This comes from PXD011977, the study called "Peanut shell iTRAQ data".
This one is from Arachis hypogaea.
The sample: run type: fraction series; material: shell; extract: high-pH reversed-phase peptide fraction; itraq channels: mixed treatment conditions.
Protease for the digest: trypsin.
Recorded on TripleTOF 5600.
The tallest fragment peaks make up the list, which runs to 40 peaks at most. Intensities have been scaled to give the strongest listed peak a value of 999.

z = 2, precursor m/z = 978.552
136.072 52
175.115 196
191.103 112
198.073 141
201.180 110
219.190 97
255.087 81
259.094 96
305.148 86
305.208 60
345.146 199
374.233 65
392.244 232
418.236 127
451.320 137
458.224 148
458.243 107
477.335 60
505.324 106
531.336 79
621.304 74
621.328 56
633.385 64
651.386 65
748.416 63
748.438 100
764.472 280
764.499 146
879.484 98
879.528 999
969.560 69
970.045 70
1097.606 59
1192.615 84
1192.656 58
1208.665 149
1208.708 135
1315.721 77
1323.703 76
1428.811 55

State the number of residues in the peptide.
Peptide length = 14 residues.

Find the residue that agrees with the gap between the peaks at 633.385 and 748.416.
The two peaks differ by 115.031; this matches aspartate (D), residue mass 115.027.

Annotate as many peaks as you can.
651.386 y5+, 764.472 y6+, 879.484 y7+, 1208.665 y10+, 1323.703 y11+, 392.244 b1+, 505.324 b2+, 633.385 b3+, 748.416 b4+, 1192.615 b8+, 477.335 a2+

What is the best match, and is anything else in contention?
- [iTRAQ8plex]-SIQDSLEDISYLLR (0.99)

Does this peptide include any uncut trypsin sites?
None present.

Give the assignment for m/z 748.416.
m/z 748.416 is b4+: the first 4 residues (SIQD), charge 1+.

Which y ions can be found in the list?
y5, y6, y7, y10 and y11.

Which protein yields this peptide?
PPIase cyclophilin-type domain-containing protein (Ahy_B03g066400, A0A445A451), residues 154 to 167; the same sequence is also encoded elsewhere (other genes: 1).